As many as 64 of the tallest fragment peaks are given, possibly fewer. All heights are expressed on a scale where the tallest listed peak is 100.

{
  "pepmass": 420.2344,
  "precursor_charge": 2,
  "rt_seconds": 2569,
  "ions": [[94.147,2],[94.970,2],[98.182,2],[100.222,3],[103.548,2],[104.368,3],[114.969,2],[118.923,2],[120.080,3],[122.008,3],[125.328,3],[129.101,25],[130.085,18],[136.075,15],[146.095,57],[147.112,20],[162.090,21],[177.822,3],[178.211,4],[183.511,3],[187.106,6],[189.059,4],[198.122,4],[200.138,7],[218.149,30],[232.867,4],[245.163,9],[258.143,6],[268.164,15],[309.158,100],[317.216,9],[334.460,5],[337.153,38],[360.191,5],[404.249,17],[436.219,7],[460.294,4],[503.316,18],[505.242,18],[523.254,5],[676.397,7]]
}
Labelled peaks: 147.112 = y1 +K; 218.149 = y2 +A; 317.216 = y3 +V; 404.249 = y4 +S; 503.316 = y5 +V; 337.153 = b2 +(+26)-YF; 436.219 = b3 +V; 523.254 = b4 +S; 129.101 = y1-H2O; 130.085 = y1-NH3; 200.138 = y2-H2O; 505.242 = b4-H2O; 162.090 = a1; 309.158 = a2; 187.106 = internal-VS; 258.143 = internal-SVA; 120.080 = F immonium; 136.075 = Y immonium
Call: (+26)-YFVSVAK
Estimated confidence: 0.60
Measured neutral mass: 838.454 Da

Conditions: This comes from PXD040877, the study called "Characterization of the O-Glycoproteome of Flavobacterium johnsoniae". organism=Flavobacterium johnsoniae UW101. The sample: strain: UW101; material: soluble fraction; extract: SDS-PAGE gel bands, trypsin digest. Digestion enzyme: trypsin. Run on Orbitrap Fusion Lumos.